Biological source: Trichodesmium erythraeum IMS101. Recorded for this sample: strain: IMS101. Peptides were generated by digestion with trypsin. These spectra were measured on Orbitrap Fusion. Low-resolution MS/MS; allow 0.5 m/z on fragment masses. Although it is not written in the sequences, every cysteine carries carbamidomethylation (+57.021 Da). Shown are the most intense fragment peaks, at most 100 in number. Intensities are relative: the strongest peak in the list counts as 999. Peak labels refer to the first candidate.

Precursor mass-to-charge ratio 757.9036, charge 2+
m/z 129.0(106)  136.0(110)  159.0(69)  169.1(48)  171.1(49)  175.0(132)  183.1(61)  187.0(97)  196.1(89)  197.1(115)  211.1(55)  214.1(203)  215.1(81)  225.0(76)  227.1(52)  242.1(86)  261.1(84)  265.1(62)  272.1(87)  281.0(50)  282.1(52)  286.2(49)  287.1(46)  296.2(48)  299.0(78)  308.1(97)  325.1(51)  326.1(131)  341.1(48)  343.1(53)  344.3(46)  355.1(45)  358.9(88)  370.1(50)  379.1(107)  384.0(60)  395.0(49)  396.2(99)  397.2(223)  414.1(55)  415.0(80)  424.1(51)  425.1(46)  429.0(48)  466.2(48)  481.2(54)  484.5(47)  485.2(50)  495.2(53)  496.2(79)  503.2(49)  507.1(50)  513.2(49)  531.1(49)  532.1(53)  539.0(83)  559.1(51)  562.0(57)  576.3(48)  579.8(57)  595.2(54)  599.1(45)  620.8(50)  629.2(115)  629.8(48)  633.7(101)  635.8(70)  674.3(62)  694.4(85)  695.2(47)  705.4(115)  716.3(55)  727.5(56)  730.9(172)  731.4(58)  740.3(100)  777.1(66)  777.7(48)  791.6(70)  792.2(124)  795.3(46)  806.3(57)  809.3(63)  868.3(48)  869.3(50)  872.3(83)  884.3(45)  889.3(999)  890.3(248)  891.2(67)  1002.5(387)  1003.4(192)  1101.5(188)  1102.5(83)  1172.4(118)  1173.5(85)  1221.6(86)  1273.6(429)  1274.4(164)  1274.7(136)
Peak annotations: immonium Y at 136.0; y1 at 175.0; a2 at 214.1; b2-NH3 at 225.0; b2 at 242.1; b3-H2O at 325.1; b3-NH3 at 326.1; b3 at 343.1; b4-H2O at 396.2; b4-NH3 at 397.2; b4 at 414.1; y4 at 466.2; a5 at 485.2; b5-H2O at 495.2; b5-NH3 at 496.2; b5 at 513.2; y5 at 629.2; b7-H2O at 705.4; y6 at 792.2; b8-H2O at 868.3; b8-NH3 at 869.3; y7-NH3 at 872.3; y7 at 889.3; y7 iso1 at 890.3; y8 at 1002.5; y8 iso1 at 1003.4; y9 at 1101.5; y9 iso1 at 1102.5; y10 at 1172.4; y10 iso1 at 1173.5; y11 at 1273.6
Proposed peptide: QITAVIPYYGYAR (prob. 99%)
Formula: C72H107N17O19 | Intensity explained: 51% | Bond coverage: 9 of 12 | Order not shown by the fragments: Q1-I2, G10-A12